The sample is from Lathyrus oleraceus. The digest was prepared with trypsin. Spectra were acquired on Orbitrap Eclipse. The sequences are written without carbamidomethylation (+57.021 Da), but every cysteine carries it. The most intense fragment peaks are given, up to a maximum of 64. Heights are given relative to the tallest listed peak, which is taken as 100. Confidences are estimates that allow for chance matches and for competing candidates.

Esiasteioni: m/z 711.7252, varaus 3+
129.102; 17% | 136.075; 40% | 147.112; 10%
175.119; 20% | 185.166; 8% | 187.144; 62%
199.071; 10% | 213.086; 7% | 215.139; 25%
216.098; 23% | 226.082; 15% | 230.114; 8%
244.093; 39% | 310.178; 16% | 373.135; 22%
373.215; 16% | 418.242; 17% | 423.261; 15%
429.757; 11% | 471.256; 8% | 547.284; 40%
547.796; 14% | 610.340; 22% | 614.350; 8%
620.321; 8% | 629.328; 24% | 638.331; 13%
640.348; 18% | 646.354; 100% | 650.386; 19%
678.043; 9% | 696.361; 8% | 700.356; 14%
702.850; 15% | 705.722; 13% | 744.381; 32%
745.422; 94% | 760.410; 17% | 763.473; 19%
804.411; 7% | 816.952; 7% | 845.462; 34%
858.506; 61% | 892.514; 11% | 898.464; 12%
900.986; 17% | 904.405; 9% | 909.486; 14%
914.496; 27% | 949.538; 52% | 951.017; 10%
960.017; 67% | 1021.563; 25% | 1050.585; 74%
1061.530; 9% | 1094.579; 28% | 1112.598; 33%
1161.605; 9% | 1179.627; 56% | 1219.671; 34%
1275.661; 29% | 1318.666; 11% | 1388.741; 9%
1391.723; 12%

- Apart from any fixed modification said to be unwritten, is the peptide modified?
  No.

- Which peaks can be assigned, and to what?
  175.119 (y1); 418.242 (y3); 547.284 (y4); 646.354 (y5); 745.422 (y6); 373.215 (y6^2+); 858.506 (y7); 429.757 (y7^2+); 1021.563 (y8); 1219.671 (y10); 610.340 (y10^2+); 1391.723 (y12); 696.361 (y12^2+); 760.410 (y13^2+); 816.952 (y14^2+); 845.462 (y15^2+); 909.486 (y16^2+); 960.017 (y17^2+); 640.348 (y17^3+); 678.043 (y18^3+); 215.139 (b2); 614.350 (b6); 914.496 (b9); 1112.598 (b11); 1275.661 (b12); 638.331 (b12^2+); 1388.741 (b13); 629.328 (y5-NH3); 900.986 (y16-NH3^2+); 951.017 (y17-H2O^2+); 1094.579 (b11-H2O); 547.796 (b11-H2O^2+); 187.144 (a2); 705.722 (parent-H2O^3+); 213.086 (int(DP)); 230.114 (int(TQ)); 136.075 (imm(Y))

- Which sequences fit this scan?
  TLTQGLKGDPTYLVVEKDR - very high
Looks chimeric with: NEETGEINIIYK, charge 2, m/z 711.86; its peaks: 147.112 (y1); 244.093 (b2); 310.178 (y2); 373.135 (b3); 423.261 (y3); 650.386 (y5); 763.473 (y6); 892.514 (y7); 949.538 (y8); 1050.585 (y9); 1179.627 (y10)